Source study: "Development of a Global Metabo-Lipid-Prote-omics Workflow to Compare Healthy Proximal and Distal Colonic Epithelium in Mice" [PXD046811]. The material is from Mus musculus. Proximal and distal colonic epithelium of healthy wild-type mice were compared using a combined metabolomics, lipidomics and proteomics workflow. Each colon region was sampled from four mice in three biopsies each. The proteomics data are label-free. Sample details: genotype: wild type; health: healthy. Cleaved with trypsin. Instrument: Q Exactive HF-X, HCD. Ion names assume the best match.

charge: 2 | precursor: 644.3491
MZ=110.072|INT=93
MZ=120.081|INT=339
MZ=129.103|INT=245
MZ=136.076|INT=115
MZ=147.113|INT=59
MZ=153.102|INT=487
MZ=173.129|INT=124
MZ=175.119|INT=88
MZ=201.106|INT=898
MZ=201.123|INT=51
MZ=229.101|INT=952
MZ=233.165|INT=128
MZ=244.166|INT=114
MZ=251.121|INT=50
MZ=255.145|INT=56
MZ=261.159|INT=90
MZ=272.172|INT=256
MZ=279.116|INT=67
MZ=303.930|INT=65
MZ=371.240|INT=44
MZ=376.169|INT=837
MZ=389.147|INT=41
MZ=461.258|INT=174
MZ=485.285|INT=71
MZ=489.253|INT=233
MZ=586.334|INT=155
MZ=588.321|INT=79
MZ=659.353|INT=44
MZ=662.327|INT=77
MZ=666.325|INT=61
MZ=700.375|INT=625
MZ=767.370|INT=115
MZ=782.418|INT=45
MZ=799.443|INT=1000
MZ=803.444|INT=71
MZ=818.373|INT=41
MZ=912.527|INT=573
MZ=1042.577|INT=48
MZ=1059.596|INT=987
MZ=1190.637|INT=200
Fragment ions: {"y1 +R": 175.119, "y2 +P": 272.172, "y3 +V": 371.240, "y4 +N": 485.285, "y5 +T": 586.334, "y6 +N": 700.375, "y7 +V": 799.443, "y8 +I": 912.527, "y9 +F": 1059.596, "y10 +M": 1190.637, "b2 +PM": 229.101, "b3 +F": 376.169, "b4 +I": 489.253, "b5 +V": 588.321, "y2-NH3": 255.145, "y7-NH3": 782.418, "y9-NH3": 1042.577, "a2": 201.106, "a4": 461.258, "FI-CO internal": 233.165, "MF-CO internal": 251.121, "FI internal": 261.159, "MF internal": 279.116, "immonium F": 120.081}
ID: PMFIVNTNVPR (confident)
Modifications: none; Formula: C58H94N16O15S; Monoisotopic mass: 1286.6805 Da; Error: +2.4 ppm; Bonds covered: 10 of 10; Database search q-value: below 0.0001; Source protein: Macrophage migration inhibitory factor (Mif, P34884); Residues: 2-12; Measured neutral mass: 1286.684 Da